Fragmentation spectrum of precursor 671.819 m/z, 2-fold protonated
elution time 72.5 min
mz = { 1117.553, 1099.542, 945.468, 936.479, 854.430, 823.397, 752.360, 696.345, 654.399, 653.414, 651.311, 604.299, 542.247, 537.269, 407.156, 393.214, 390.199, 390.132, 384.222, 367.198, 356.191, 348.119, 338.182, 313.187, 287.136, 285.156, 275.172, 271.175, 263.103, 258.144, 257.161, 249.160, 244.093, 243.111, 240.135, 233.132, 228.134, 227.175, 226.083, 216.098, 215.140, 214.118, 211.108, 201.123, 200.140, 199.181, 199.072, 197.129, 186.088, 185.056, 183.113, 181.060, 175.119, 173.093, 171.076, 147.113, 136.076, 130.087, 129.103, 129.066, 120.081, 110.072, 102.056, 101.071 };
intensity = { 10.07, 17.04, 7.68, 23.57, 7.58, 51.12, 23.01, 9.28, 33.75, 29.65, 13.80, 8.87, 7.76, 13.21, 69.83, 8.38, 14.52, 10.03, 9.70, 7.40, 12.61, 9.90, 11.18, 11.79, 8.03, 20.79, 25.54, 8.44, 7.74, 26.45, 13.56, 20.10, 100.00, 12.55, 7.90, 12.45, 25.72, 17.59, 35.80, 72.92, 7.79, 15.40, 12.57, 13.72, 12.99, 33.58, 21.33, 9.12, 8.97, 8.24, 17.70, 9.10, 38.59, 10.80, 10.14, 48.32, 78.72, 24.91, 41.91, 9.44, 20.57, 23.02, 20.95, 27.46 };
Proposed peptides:
* NEYIATNFDQK | almost certain
Elemental formula: C59H87N15O21 | Monoisotopic mass: 1341.6201 Da | Bond coverage: 9 of 10 | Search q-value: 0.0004 | Protein match: Insulin-degrading enzyme (CELE_F44E7.4, O16249) | Residues: 553-563 | Organism: Caenorhabditis elegans
Peak labels: 101.071 immonium Q | 102.056 immonium E | 120.081 immonium F | 129.103 y1-H2O | 130.087 y1-NH3 | 136.076 immonium Y | 147.113 y1 | 173.093 int AT | 216.098 a2 | 226.083 b2-H2O | 244.093 b2 | 257.161 y2-H2O | 258.144 y2-NH3 | 263.103 int FD | 275.172 y2 | 287.136 int ATN | 390.132 b3-NH3 | 390.199 y3 | 407.156 b3 | 537.269 y4 | 651.311 y5 | 752.360 y6 | 823.397 y7 | 936.479 y8 | 1099.542 y9

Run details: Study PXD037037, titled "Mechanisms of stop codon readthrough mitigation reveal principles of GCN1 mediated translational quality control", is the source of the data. Species listed for the study: Caenorhabditis elegans and Homo sapiens. The digesting enzyme was trypsin. Note that the data were acquired on Q Exactive HF with HCD fragmentation.